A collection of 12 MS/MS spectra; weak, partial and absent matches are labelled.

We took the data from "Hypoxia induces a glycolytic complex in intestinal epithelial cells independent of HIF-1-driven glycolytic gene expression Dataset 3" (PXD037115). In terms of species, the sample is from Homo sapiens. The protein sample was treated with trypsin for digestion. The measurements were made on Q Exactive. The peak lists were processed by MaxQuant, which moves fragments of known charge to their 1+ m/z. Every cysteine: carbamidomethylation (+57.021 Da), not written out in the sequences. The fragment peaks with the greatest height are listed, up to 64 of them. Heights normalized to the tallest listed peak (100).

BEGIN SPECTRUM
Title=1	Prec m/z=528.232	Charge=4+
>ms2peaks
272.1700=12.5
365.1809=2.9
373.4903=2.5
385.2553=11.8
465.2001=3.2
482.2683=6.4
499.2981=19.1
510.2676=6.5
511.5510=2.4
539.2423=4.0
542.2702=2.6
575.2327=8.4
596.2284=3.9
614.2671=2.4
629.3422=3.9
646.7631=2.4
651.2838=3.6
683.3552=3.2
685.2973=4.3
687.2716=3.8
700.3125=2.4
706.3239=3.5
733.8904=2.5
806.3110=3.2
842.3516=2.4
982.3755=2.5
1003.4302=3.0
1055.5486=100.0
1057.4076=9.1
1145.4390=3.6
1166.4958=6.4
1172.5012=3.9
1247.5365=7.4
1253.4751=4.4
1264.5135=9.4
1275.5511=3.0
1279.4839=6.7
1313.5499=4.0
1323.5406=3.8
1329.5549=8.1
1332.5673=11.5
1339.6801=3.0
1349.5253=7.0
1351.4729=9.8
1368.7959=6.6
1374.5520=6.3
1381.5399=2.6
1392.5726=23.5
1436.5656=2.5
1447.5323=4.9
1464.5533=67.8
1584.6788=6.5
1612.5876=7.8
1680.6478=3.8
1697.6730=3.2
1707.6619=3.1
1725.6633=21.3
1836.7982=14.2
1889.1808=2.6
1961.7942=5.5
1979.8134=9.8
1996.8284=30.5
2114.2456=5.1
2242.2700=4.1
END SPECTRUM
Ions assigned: 272.1700 -> y2, 385.2553 -> y3, 482.2683 -> y4-NH3, 499.2981 -> y4, 539.2423 -> b4, 629.3422 -> y5-NH3, 646.7631 -> b9++, 806.3110 -> b12++, 982.3755 -> b7, 1145.4390 -> b8, 1349.5253 -> b10, 1436.5656 -> a11, 1447.5323 -> b11-NH3, 1464.5533 -> b11, 1697.6730 -> a13, 1707.6619 -> b13-H2O, 1725.6633 -> b13, 1836.7982 -> y14, 1979.8134 -> y15-NH3, 1996.8284 -> y15
Top hit: ICHQIEYYFGDFNLPR with a calcium ion in place of two protons (+37.947 Da) (unlocalised)
Probability: 0.90
Next best: n/a

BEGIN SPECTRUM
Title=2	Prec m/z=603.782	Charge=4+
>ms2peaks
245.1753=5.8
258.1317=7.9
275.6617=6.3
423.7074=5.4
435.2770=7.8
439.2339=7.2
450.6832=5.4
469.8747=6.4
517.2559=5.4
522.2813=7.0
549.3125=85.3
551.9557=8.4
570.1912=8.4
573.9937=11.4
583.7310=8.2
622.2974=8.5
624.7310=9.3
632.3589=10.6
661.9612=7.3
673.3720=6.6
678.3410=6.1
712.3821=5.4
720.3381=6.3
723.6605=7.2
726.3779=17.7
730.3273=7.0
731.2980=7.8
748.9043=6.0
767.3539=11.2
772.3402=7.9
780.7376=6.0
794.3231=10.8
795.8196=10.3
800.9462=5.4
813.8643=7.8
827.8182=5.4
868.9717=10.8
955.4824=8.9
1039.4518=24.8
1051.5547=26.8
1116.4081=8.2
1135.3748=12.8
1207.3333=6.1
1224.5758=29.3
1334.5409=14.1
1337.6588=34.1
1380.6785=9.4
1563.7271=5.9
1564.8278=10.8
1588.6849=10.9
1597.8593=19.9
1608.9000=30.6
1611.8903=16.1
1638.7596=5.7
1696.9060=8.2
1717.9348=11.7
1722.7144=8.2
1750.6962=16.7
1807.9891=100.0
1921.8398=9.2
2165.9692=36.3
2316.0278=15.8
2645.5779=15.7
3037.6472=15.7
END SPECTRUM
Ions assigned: 435.2770 -> y3, 549.3125 -> y4, 731.2980 -> b6, 1051.5547 -> y8, 1135.3748 -> b9, 1722.7144 -> a14, 1750.6962 -> b14, 1921.8398 -> y15, 2165.9692 -> y17
Top hit: VFIMDSCDELIPEYLNFIR and a potassium ion in place of a proton (+37.956 Da), position not fixed by the fragments
Probability: 0.40
Next best: something else, probability 0.60

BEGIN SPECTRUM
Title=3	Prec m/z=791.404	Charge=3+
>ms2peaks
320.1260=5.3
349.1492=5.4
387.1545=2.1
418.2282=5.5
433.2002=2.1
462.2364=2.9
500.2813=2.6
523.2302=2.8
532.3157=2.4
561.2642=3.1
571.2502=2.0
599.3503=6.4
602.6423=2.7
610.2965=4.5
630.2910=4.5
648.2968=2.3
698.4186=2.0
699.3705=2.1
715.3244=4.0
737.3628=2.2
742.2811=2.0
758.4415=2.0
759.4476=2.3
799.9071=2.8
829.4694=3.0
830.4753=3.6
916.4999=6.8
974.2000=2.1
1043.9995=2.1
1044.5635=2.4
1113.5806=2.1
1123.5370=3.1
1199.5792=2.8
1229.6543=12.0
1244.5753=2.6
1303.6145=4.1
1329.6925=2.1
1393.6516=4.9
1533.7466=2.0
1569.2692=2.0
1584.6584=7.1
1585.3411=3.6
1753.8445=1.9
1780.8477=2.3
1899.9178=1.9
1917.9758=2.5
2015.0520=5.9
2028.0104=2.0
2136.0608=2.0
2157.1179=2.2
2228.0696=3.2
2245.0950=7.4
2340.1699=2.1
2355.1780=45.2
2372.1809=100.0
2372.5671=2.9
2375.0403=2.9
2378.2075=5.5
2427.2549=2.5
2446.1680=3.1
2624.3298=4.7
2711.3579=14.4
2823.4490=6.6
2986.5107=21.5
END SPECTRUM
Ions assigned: 1113.5806 -> y19-NH3++, 1753.8445 -> y15-NH3, 1899.9178 -> y16, 2028.0104 -> y17, 2372.1809 -> p
Top hit: ESKKEDLVFIFWAPESAPLK plus a potassium ion in place of a proton (+37.956 Da), site not determined
Probability: 0.40
Next best: something else, probability 0.60

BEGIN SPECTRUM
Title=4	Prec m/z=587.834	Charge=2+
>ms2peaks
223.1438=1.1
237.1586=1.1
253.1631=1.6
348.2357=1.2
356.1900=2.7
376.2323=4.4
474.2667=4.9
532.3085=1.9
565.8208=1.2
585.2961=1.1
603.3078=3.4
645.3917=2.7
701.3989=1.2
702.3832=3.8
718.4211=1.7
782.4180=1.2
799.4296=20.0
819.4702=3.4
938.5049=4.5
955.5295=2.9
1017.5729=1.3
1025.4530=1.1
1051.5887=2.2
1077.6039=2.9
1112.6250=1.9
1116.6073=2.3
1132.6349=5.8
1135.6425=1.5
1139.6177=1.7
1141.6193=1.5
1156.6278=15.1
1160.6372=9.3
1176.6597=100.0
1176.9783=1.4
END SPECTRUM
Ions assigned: 356.1900 -> b3-NH3, 474.2667 -> b4, 585.2961 -> b5-H2O, 603.3078 -> b5, 701.3989 -> y6, 702.3832 -> b6
Top hit: KPFTEVIRAN
Probability: 0.50
Next best: something else, probability 0.50

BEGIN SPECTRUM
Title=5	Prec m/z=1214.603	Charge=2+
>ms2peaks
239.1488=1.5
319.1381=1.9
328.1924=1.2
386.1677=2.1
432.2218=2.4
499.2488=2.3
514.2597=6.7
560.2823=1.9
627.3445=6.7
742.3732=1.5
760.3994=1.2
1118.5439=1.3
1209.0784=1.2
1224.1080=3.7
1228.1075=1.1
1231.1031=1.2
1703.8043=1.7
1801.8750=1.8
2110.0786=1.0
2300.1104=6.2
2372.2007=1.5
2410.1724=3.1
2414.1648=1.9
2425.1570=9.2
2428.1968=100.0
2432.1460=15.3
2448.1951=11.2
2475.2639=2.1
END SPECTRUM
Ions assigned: none
Top hit: no peptide assigned

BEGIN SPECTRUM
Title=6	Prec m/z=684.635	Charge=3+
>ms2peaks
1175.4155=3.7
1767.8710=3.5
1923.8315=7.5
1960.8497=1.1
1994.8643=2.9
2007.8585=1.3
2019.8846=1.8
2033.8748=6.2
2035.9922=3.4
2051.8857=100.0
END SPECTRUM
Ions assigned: 1175.4155 -> b10, 1923.8315 -> y16, 1994.8643 -> y17, 2051.8857 -> p
Top hit: GADCCVLVFDVTAPNTFK with a calcium ion in place of two protons (+37.947 Da) (unlocalised)
Probability: 0.35
Next best: something else, probability 0.65

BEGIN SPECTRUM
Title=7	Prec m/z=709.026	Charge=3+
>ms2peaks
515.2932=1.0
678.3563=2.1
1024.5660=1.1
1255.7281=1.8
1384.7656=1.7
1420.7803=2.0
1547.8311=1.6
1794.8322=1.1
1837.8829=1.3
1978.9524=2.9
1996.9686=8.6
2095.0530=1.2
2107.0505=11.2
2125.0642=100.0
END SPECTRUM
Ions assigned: none
Top hit: unassigned

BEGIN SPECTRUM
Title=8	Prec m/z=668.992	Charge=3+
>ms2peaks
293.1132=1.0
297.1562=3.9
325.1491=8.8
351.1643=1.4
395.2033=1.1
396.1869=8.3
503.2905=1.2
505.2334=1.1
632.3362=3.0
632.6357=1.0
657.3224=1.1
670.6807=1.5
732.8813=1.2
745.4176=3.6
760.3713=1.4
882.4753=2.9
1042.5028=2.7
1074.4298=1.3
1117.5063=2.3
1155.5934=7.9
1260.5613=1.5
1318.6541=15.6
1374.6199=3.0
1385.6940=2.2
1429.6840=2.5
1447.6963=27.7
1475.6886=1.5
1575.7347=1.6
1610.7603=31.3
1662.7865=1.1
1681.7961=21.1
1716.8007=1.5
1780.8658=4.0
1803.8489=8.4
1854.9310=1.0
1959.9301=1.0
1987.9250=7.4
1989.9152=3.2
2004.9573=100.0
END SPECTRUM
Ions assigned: none
Top hit: no reliable match

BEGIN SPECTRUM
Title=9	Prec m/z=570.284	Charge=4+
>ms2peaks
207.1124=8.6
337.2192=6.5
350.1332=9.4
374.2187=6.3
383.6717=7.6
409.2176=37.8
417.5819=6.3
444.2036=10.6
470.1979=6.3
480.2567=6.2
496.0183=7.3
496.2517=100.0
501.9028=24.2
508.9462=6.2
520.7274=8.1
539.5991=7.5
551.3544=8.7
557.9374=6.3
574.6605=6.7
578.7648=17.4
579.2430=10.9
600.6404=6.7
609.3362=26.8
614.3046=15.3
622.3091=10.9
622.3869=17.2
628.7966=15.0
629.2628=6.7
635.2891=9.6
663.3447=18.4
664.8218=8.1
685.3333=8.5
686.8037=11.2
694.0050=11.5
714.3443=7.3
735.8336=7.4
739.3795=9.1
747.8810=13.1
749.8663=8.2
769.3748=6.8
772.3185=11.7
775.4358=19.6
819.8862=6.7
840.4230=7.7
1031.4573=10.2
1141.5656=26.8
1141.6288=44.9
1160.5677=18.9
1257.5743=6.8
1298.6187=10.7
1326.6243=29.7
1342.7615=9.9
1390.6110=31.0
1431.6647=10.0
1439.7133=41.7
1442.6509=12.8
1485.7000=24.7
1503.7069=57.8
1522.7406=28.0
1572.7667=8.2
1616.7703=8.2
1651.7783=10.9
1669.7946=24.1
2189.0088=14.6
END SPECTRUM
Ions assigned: 350.1332 -> internal DFS, 409.2176 -> y3, 496.2517 -> y4, 578.7648 -> b10++, 609.3362 -> y5, 686.8037 -> y12-H2O++, 775.4358 -> b7, 1326.6243 -> b12, 1390.6110 -> y12, 1439.7133 -> b13, 1485.7000 -> y13-H2O, 1503.7069 -> y13, 1522.7406 -> b14-H2O, 1616.7703 -> y14, 1651.7783 -> b15-H2O, 1669.7946 -> b15
Top hit: AKDFSLILDDVAITELSFSR + a calcium ion in place of two protons (+37.947 Da) (site open)
Probability: 0.40
Next best: something else, probability 0.60

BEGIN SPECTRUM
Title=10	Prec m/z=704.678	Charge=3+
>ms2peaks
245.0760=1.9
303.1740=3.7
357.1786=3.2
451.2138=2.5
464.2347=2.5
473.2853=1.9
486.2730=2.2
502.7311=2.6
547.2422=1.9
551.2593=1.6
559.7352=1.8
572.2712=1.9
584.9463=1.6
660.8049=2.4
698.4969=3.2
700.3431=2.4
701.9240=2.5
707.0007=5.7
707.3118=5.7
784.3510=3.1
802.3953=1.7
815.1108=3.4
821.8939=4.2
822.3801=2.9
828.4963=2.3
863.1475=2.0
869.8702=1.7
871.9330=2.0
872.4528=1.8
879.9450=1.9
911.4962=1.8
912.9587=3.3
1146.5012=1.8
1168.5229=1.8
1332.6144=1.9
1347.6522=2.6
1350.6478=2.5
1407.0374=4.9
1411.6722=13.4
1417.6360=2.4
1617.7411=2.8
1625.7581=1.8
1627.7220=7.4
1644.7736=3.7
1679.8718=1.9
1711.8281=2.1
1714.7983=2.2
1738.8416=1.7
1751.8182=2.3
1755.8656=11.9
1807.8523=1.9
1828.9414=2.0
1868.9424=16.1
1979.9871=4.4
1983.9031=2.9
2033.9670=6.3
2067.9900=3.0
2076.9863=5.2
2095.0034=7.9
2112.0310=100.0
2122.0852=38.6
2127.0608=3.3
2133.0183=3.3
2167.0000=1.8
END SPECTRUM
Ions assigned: 357.1786 -> b3, 486.2730 -> y4, 821.8939 -> y13++, 1347.6522 -> y11-H2O, 1625.7581 -> y13-NH3, 1738.8416 -> y14-NH3, 1755.8656 -> y14, 1868.9424 -> y15, 1979.9871 -> y16-NH3, 2112.0310 -> p
Top hit: DQLIYNLLKEEQTPQNK plus a calcium ion in place of two protons (+37.947 Da), site not determined
Probability: 0.35
Next best: GPSAGGGPGSGTSPQVEWTARR, probability 0.10; something else, probability 0.55
More than one peptide fits the precursor and some of the fragments.

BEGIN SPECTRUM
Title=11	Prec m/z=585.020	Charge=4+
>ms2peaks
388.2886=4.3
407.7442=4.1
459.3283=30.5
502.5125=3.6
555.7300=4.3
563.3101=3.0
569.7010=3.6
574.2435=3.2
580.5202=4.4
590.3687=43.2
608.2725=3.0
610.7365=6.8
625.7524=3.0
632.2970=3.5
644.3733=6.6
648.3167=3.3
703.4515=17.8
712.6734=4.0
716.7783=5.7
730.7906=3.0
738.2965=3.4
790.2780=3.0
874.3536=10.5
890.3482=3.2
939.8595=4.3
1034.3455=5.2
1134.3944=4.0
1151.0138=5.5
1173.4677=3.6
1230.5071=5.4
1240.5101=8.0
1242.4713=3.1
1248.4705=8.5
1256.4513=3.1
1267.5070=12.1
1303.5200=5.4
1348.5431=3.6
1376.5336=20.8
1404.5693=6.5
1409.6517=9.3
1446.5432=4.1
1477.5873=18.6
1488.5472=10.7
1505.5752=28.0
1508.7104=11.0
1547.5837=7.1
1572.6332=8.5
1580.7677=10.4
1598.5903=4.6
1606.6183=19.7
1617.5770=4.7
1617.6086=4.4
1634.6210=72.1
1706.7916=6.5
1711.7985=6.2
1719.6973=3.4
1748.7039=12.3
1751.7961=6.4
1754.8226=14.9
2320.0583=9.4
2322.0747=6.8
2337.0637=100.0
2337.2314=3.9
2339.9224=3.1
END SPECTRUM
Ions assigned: 388.2886 -> y3, 407.7442 -> y7-H2O++, 459.3283 -> y4, 580.5202 -> p-H2O++++, 590.3687 -> y5, 703.4515 -> y6, 1034.3455 -> b8, 1248.4705 -> b10, 1348.5431 -> a11, 1376.5336 -> b11, 1477.5873 -> a12, 1488.5472 -> b12-NH3, 1505.5752 -> b12, 1606.6183 -> a13, 1634.6210 -> b13, 2337.0637 -> p
Top hit: SDLEMQYETLQEELMALKK with a calcium ion in place of two protons (+37.947 Da) (unlocalised)
Probability: 0.40
Next best: something else, probability 0.60

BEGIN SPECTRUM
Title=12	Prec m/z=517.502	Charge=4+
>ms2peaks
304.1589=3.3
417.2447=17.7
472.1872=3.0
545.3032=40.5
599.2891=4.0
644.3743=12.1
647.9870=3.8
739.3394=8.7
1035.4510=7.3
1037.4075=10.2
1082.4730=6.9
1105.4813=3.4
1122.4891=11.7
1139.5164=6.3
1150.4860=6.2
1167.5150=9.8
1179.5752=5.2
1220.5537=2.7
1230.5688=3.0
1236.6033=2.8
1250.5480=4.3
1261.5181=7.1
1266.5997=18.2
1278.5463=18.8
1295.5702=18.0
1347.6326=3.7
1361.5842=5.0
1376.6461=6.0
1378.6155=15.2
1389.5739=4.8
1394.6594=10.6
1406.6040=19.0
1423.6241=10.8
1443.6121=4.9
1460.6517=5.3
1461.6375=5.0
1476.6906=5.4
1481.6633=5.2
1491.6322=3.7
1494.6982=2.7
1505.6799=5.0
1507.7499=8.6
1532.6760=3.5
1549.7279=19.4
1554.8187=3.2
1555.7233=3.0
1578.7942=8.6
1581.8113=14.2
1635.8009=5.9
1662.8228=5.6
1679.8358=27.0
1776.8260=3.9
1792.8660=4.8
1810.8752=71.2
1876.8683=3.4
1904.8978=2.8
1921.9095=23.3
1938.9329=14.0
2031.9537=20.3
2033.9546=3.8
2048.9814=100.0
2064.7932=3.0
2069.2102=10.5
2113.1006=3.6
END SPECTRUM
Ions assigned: none
Top hit: no peptide assigned